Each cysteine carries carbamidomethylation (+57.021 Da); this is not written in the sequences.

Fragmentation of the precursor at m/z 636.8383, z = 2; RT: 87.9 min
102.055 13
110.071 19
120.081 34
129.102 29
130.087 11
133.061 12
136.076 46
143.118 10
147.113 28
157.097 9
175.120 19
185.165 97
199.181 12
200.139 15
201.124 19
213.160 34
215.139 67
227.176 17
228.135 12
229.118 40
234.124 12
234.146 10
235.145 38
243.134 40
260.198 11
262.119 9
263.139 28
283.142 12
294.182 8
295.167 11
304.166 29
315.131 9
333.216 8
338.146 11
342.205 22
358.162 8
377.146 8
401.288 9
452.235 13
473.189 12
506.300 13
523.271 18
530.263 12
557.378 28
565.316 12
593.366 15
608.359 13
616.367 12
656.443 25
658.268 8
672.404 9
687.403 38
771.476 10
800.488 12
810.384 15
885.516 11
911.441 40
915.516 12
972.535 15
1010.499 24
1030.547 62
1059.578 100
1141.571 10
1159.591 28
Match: IEDDIAENIIK
Chance of being right: 0.99
Formula: C55H93N13O21
Calculated monoisotopic mass: 1271.6609 Da
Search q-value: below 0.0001
Measured neutral mass: 1271.662 Da
Labelled peaks:
- a2, 215.14
- y9, 1030.55
- b2, 243.13
- y6, 687.40
- y1-18, 129.10
- y1, 147.11
- y10, 1159.59
- immonium E, 102.06
- b4, 473.19
- y8, 915.52
- y7, 800.49
- y5, 616.37
- y2, 260.20
- y1-17, 130.09
- y10-18, 1141.57
- int AEN, 315.13
- b3, 358.16

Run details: Proteins were proteolysed with trypsin. How were the ions fragmented? By HCD.